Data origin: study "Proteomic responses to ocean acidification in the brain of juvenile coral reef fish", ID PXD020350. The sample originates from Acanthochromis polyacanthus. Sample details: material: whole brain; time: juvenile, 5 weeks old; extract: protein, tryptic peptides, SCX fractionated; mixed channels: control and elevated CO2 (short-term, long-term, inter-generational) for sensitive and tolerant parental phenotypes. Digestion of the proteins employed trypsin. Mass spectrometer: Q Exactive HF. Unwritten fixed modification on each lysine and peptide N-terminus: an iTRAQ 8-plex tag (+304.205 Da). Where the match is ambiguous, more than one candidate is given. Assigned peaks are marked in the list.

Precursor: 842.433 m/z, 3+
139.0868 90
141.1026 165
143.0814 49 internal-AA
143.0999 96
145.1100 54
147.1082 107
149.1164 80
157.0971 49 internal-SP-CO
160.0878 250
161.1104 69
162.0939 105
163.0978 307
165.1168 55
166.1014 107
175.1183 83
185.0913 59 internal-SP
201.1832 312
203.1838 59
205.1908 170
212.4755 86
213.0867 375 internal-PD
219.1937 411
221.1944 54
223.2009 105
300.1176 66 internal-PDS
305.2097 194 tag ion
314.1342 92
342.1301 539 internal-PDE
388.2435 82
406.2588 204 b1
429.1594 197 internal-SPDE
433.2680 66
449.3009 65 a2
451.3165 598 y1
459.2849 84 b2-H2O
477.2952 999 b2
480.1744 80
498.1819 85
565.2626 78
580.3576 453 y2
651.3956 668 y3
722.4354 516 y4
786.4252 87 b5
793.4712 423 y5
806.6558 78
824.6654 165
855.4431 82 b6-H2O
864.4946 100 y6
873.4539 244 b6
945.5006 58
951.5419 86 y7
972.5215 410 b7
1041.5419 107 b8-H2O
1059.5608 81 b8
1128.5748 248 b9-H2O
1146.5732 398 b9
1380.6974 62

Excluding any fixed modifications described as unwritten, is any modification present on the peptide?
No, nothing to report.

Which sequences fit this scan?
* TAPPDSVSSPDESSAAAAEK, almost certain, 99%

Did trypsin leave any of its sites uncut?
None present.

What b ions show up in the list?
b1, b2, b5, b6, b7, b8 and b9.

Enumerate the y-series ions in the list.
y1, y2, y3, y4, y5, y6 and y7.

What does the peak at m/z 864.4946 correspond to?
m/z 864.4946: y6, the last 6 residues (AAAAEK), charge 1+.